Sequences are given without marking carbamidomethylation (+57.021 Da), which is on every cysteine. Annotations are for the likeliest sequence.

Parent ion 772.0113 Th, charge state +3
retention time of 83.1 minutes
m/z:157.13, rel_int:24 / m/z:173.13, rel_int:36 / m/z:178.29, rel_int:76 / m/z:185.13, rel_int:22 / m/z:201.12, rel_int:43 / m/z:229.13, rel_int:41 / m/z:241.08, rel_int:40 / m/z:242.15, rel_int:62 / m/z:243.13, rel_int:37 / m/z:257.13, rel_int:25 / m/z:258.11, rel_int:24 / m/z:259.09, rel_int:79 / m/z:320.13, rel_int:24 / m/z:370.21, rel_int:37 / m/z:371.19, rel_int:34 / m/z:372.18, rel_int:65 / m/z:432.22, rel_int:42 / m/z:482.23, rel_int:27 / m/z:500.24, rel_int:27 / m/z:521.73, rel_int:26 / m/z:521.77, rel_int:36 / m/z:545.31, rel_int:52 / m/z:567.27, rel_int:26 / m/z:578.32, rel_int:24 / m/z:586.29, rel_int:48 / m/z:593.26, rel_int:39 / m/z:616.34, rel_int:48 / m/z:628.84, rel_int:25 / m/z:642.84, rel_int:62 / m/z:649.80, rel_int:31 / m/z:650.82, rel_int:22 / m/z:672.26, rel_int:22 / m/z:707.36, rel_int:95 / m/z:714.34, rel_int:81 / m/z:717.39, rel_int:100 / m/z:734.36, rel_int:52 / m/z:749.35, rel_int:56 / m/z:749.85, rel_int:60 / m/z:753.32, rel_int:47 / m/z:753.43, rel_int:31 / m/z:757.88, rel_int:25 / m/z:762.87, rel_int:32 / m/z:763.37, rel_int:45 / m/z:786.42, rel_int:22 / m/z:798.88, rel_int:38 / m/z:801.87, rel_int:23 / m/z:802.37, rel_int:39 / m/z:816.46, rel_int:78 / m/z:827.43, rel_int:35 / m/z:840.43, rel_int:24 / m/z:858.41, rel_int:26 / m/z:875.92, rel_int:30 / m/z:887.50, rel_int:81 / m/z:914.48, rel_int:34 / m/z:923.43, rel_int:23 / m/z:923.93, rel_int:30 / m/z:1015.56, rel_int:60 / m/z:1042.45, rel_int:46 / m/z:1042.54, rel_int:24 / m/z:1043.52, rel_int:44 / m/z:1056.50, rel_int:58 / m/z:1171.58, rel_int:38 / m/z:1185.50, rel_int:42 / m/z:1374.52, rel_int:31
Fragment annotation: b3 258.11 | y4 567.27 | y5 714.34 | y6 827.43 | b14 1374.52
What it could be:
- AEGQPDAAM[Oxidation]EDGDALIFMNFR [probable, 90%]
Molecular formula: C98H148N26O35S2; Theoretical neutral mass: 2313.0042 Da; Mass error: +3.4 ppm; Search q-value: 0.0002; Protein match: 2,3-bisphosphoglycerate-independent phosphoglycerate mutase (gpmI, Q8XDE9); Observed mass: 2313.012 Da; Order not fixed by the main ion series: A1-G3, Q4-A14, M18-R21

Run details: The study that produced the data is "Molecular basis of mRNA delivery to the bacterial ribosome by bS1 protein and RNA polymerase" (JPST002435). The sample was taken from Escherichia coli. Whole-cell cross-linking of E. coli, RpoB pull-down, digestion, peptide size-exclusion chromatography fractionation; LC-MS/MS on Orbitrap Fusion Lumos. Sample conditions: fraction: peptide SEC fraction 8. The peptides come from proteins digested with trypsin. Recorded with HCD fragmentation (instrument: Orbitrap Fusion Lumos).